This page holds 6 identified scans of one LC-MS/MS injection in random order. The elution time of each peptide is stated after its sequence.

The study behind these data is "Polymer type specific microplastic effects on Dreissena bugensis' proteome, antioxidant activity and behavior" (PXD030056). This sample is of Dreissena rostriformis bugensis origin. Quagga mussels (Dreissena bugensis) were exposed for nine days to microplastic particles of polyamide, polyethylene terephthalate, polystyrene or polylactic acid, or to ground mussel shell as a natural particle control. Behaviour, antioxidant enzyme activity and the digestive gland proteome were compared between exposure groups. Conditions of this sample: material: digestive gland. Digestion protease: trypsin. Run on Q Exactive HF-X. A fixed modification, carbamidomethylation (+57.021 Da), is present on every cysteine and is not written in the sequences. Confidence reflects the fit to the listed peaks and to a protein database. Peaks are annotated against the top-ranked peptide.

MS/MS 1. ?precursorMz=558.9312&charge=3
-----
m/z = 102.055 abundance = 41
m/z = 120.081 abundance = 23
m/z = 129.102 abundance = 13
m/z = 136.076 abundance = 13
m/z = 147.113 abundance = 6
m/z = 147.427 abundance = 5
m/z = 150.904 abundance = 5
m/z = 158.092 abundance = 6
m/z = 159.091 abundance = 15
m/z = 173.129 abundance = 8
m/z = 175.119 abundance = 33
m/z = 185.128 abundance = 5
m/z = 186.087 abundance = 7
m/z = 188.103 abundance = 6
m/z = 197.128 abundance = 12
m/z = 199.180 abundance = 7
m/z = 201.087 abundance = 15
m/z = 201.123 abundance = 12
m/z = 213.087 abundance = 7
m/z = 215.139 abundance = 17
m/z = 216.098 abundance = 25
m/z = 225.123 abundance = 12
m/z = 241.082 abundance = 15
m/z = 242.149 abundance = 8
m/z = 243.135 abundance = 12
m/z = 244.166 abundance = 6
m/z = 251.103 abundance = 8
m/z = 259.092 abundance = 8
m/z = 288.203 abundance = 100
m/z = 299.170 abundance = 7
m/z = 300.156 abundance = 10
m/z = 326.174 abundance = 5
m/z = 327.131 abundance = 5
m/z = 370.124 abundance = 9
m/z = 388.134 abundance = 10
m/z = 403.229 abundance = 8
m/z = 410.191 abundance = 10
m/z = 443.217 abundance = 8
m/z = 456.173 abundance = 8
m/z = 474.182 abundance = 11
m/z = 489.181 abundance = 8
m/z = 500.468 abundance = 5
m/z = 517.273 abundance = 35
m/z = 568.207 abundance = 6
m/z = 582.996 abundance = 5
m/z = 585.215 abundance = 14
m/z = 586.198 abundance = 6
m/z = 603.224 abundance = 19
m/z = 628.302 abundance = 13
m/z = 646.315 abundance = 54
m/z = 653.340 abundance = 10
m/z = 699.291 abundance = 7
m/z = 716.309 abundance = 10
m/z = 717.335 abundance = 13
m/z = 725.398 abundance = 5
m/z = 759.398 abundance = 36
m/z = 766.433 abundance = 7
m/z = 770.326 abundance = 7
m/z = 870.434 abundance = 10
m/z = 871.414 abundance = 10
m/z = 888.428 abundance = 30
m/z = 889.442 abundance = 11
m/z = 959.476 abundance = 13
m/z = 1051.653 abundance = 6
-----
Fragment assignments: y1 +R (175.119), y2 +I (288.203), y3 +D (403.229), y4 +N (517.273), y5 +E (646.315), y6 +L (759.398), y8 +AE (959.476), b2 +NT (216.098), b4 +EE (474.182), b5 +E (603.224), b6 +I (716.309), y1-NH3 (158.092), y5-H2O (628.302), y7-H2O (870.434), y7-NH3 (871.414), b3-H2O (327.131), b4-H2O (456.173), b5-H2O (585.215), b5-NH3 (586.198), b7-NH3 (770.326), a2 (188.103), internal IA (185.128), internal AE (201.087), internal EI-CO (215.139), internal EI-H2O (225.123), internal EE-H2O (241.082), internal EI (243.135), internal EE (259.092), internal EEE-H2O (370.124), internal EEE (388.134), internal TEEE (489.181), Imm-E (102.055)
Proposed peptides:
- NTEEEIAELENDIR (secure)
Eluted at 120.7 min

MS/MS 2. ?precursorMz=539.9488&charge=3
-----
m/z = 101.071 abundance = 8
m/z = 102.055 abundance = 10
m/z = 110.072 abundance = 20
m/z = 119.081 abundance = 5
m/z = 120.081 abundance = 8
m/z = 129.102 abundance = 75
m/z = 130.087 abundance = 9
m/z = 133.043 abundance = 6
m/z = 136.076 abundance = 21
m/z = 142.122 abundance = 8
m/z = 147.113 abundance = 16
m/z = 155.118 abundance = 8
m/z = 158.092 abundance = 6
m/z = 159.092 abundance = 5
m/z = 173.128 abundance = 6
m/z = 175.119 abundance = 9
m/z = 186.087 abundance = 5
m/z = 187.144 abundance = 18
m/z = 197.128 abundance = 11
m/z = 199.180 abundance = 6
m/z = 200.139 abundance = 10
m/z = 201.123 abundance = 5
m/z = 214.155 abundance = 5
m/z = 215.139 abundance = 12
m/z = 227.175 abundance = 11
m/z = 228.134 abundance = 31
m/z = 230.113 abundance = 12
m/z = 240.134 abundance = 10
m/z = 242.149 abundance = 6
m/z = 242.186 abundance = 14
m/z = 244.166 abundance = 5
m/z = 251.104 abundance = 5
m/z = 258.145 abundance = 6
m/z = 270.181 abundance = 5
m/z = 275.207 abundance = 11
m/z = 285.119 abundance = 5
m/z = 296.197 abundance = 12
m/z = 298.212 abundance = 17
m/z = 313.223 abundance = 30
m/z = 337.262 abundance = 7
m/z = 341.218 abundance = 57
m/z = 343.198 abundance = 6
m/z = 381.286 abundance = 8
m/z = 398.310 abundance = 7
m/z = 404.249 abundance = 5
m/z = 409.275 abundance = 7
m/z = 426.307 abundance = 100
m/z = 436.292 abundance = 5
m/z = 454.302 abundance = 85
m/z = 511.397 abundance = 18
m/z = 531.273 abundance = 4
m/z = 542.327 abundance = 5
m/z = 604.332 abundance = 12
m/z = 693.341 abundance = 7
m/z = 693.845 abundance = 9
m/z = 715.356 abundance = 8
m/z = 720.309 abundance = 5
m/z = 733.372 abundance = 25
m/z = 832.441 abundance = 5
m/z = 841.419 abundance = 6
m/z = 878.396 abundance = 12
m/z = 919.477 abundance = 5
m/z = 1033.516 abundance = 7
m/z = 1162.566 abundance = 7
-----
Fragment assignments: y1 +K (147.113), y2 +K (275.207), y3 +E (404.249), y5 +AE (604.332), y6 +E (733.372), y7 +V (832.441), y8 +S (919.477), y9 +N (1033.516), y10 +E (1162.566), b2 +LT (215.139), b3 +Q (343.198), y1-H2O (129.102), y1-NH3 (130.087), y4-H2O++ (258.145), y6-H2O (715.356), y12-H2O++ (693.341), y12-NH3++ (693.845), b2-H2O (197.128), a2 (187.144), Imm-Q (101.071), Imm-E (102.055)
Proposed peptides:
- LTQLENSVEAEEKK (secure)
Eluted at 54.9 min

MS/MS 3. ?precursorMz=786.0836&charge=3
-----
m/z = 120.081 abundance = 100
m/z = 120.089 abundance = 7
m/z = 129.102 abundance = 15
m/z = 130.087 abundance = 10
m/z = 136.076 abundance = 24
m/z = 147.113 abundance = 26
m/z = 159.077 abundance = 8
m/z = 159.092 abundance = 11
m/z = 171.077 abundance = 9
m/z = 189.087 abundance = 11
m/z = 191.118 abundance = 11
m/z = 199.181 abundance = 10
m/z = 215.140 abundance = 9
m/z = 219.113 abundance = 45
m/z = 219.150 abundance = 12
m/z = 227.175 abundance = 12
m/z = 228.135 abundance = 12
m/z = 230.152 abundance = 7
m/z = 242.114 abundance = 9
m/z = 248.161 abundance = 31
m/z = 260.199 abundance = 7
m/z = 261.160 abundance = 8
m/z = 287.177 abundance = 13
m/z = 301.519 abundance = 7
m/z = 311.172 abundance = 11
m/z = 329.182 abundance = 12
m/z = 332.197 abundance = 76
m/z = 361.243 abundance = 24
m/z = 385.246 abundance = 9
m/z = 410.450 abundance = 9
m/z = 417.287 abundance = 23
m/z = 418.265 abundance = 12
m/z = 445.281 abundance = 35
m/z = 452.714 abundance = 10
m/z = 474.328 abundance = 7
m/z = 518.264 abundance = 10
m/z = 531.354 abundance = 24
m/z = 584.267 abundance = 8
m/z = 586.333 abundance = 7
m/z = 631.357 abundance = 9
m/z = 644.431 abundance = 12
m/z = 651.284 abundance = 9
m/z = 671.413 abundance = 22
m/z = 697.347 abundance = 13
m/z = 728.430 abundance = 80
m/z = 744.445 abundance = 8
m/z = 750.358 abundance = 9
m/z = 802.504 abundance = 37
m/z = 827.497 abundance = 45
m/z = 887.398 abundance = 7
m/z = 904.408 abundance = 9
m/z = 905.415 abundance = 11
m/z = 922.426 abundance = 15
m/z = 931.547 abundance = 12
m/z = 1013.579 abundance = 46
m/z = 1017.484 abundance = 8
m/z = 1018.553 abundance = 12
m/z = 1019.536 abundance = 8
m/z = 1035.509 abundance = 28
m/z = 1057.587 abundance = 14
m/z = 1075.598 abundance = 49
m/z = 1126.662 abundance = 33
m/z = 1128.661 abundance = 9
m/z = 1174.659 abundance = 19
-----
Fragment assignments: y1 +K (147.113), y2 +T (248.161), y3 +I (361.243), y4 +I (474.328), y5 +G (531.354), y6 +L (644.431), y8 +GT (802.504), y9 +E (931.547), y11 +GS (1075.598), y12 +V (1174.659), b2 +TS (189.087), b9 (922.426), b10 +L (1035.509), y1-H2O (129.102), y1-NH3 (130.087), y2-H2O (230.152), y11-H2O (1057.587), b2-H2O (171.077), b3-H2O (242.114), b9-H2O (904.408), internal SA (159.077), internal II-CO (199.181), internal LT (215.140), internal II (227.175), internal NL (228.135), internal LF (261.160), internal NLT-H2O (311.172), internal NLT (329.182), internal TLGI (385.246), Imm-F (120.081), Imm-Y (136.076)
Proposed peptides:
- TSAGYNLTNLFVGSEGTLGIITK (secure)
Eluted at 158.9 min

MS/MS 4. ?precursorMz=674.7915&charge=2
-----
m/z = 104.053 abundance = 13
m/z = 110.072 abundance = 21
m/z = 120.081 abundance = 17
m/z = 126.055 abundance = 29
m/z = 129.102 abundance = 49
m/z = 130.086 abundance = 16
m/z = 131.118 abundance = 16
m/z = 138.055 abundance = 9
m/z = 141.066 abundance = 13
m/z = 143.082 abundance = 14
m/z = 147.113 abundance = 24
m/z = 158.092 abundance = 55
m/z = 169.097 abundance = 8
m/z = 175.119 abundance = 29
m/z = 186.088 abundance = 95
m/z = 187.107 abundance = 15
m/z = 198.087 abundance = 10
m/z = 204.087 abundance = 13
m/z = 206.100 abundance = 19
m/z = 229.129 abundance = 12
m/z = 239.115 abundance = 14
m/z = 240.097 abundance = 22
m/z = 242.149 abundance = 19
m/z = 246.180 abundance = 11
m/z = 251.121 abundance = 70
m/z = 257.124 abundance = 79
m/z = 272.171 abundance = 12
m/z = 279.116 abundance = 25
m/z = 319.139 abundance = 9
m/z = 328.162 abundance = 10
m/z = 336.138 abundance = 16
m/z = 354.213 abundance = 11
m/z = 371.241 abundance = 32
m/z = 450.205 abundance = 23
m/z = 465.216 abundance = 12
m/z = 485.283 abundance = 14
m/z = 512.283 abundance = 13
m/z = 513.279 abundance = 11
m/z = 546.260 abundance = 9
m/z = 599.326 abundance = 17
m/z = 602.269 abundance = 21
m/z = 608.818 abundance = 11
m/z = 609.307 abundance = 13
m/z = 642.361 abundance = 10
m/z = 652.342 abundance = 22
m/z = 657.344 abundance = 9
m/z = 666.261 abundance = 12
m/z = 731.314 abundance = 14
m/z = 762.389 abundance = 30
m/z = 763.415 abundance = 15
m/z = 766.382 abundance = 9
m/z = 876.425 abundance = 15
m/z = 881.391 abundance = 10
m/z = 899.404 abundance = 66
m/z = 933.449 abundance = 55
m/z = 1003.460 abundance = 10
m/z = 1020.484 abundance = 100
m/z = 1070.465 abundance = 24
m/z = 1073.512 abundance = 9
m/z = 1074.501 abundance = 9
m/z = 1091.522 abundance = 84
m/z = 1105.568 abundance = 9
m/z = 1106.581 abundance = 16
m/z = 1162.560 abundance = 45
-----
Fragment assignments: y1 +K (147.113), y4 +CAS (465.216), y5 +H (602.269), y6 +E (731.314), y8 +PA (899.404), y8++ (450.205), y10 +GN (1070.465), b2 +MF (279.116), b3 +G (336.138), y1-H2O (129.102), y1-NH3 (130.086), y8-H2O (881.391), a2 (251.121), internal FGN (319.139), Imm-M (104.053), Imm-H (110.072), Imm-F (120.081)
Proposed peptides:
- MFGNPAEHCASK (secure)
Eluted at 39.3 min

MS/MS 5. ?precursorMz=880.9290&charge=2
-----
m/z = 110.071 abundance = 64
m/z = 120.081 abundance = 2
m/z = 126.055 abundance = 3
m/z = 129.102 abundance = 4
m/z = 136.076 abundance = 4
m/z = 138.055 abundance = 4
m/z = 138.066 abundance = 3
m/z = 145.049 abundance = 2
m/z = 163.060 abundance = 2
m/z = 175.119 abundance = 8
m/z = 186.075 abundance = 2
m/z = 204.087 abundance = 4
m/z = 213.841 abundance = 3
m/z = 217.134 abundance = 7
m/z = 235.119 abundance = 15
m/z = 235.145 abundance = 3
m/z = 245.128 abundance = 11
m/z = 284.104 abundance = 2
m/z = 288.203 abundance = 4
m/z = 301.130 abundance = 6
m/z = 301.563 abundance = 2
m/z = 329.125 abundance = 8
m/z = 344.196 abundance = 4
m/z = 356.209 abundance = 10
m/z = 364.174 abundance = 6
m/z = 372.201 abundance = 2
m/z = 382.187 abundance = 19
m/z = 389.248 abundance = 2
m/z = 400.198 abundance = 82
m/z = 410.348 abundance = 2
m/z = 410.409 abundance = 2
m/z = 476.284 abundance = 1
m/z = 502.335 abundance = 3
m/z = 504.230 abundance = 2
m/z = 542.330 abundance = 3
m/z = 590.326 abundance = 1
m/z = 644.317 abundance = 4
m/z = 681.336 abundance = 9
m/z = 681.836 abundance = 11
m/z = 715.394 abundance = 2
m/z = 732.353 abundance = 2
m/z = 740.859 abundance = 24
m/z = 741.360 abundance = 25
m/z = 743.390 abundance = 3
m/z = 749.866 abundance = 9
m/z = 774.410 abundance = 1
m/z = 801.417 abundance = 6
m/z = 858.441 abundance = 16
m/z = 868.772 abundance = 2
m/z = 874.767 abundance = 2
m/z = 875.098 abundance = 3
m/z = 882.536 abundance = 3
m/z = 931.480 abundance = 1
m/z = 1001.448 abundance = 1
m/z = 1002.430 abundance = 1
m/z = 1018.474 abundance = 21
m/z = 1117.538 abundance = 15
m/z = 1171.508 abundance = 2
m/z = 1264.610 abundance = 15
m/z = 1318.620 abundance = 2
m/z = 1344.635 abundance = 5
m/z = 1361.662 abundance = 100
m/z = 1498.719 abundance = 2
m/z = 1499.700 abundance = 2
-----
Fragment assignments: y1 +R (175.119), y2 +I (288.203), y3 +T (389.248), y4 +S (476.284), y5 +N (590.326), y7 +PN (801.417), y8 +G (858.441), y9 +C (1018.474), y10 +V (1117.538), y11 +F (1264.610), y12 +P (1361.662), y12++ (681.336), y13 +H (1498.719), y13++ (749.866), b3 +VYH (400.198), b5 +PF (644.317), b6 +V (743.390), y9-NH3 (1001.448), y12-NH3 (1344.635), y13-H2O++ (740.859), b2-H2O (245.128), b3-H2O (382.187), a2 (235.145), a3 (372.201), a6 (715.394), internal HP (235.119), internal YH (301.130), internal PFV (344.196), internal PFVC (504.230), Imm-H (110.071), Imm-F (120.081), Imm-Y (136.076), y12++ isotope (681.836), y13-H2O++ isotope (741.360)
Proposed peptides:
- VYHPFVCGPNNSTIR (secure)
Eluted at 64.9 min

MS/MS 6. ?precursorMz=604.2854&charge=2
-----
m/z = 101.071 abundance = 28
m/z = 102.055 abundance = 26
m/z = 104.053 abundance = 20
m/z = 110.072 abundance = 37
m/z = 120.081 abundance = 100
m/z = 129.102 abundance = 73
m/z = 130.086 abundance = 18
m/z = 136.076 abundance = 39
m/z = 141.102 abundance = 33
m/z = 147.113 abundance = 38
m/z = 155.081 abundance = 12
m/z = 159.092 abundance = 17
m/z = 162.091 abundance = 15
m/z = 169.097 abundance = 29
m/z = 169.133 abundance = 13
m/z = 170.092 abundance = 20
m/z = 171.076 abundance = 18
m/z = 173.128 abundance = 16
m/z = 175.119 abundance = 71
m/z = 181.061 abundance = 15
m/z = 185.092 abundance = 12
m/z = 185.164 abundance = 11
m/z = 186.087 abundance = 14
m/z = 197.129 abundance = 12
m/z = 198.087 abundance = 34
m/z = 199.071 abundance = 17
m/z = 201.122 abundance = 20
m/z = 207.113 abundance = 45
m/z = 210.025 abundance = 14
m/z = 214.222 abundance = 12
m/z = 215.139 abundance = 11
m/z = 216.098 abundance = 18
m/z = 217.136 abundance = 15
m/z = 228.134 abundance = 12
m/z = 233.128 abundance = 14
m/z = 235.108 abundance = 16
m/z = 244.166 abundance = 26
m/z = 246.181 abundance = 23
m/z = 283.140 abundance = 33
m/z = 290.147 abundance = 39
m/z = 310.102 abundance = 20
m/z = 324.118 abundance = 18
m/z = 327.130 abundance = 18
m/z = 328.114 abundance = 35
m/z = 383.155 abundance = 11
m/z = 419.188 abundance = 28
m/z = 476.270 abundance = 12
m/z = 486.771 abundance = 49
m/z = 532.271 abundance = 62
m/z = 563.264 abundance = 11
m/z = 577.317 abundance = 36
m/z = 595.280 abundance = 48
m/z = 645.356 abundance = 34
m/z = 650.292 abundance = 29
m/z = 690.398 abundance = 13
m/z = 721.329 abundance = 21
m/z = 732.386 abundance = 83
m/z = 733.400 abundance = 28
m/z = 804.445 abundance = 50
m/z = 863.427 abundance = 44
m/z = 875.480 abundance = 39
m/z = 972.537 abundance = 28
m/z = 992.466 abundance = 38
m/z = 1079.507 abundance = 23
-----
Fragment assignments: y1 +R (175.119), y2 +D (290.147), y3 +E (419.188), y4 +L (532.271), y5 +I (645.356), y6 +S (732.386), y7 +M (863.427), y8 +E (992.466), y9 +S (1079.507), b2 +QS (216.098), b2-H2O (198.087), b2-NH3 (199.071), b3-H2O (327.130), b3-NH3 (328.114), a1 (101.071), prec-H2O++ (595.280), Imm-E (102.055), Imm-M (104.053)
Proposed peptides:
- QSEMSILEDR (secure)
Eluted at 76.5 min